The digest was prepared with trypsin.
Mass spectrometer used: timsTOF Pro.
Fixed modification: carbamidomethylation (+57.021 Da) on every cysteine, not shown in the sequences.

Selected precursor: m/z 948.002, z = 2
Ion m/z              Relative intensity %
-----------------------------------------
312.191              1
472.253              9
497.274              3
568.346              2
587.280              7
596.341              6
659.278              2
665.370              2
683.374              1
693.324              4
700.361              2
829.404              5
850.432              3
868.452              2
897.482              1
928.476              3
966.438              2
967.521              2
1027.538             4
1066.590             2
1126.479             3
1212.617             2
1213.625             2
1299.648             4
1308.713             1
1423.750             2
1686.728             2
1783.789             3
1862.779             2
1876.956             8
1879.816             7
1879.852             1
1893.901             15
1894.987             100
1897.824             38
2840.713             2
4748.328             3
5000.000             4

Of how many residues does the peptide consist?
Residue count: 18.

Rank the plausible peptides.
TPLANVSGQVVEIDPEAR
Certainty: secure

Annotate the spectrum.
{"b3": 312.191, "y4": 472.253, "b5": 497.274, "a6": 568.346, "y5": 587.280, "b6": 596.341, "b7-H2O": 665.370, "b7": 683.374, "y6": 700.361, "y7": 829.404, "b9-H2O": 850.432, "b9": 868.452, "y17++": 897.482, "y8": 928.476, "b10": 967.521, "y9": 1027.538, "b11": 1066.590, "y11": 1212.617, "y11 iso1": 1213.625, "y12": 1299.648, "b13": 1308.713, "b14": 1423.750, "prec": 1894.987}

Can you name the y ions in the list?
y4, y5, y6, y7, y8, y9, y11, y12 and y17.

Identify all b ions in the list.
b3, b5, b6, b7, b9, b10, b11, b13 and b14.

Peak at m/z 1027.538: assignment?
m/z 1027.538 is identified as y9, representing the last 9 residues (VVEIDPEAR), charge 1+.